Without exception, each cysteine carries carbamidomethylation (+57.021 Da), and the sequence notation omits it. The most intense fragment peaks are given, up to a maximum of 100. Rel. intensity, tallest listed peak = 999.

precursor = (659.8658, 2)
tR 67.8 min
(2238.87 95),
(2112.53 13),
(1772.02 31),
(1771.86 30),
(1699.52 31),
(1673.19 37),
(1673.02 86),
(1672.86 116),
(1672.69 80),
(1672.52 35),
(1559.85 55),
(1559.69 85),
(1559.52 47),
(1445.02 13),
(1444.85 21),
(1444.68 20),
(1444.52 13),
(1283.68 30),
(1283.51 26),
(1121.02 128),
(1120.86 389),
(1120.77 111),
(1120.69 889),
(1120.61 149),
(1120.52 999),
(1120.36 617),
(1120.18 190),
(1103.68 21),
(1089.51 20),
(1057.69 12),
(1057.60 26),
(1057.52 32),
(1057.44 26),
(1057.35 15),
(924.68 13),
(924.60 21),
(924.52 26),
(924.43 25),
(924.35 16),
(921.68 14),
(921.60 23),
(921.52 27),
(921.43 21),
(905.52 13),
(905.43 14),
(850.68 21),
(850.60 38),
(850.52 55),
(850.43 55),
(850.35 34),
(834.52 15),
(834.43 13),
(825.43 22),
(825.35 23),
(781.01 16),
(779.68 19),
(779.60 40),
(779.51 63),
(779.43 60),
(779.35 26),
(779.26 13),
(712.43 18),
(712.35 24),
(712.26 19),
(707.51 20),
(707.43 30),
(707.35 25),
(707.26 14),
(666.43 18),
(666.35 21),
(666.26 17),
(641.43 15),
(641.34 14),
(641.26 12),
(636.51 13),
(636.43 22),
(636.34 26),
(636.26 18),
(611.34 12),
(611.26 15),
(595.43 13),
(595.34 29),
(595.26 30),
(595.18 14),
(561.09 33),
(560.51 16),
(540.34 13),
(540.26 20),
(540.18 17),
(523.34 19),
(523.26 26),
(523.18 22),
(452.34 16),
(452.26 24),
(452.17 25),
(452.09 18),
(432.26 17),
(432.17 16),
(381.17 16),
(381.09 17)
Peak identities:
1120.52: y10
779.51: b8
561.09: y10++
1057.52: b10
523.26: y4-NH3
712.35: y6
825.35: y7
1103.68: y10-NH3
540.26: y4
Peptide: VVPVVITAYDDK (low, 60%)

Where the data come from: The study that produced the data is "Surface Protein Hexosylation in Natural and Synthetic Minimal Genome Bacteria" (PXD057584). Species listed for the study: Mycoplasmoides genitalium G37 and Mycoplasma mycoides subsp. capri str. GM12. Recorded for this sample: strain: JCVI-Syn3A; material: membrane-enriched cell fraction; genotype: synthetic minimal genome; medium: SP4 medium with 3 mg/mL maltose; time: stationary phase; extract: trypsin/Lys-C digest, C18 cleanup. The digestion used trypsin. MS instrument: LTQ Orbitrap Velos Pro. The fragment scans are low resolution (about ±0.5 m/z).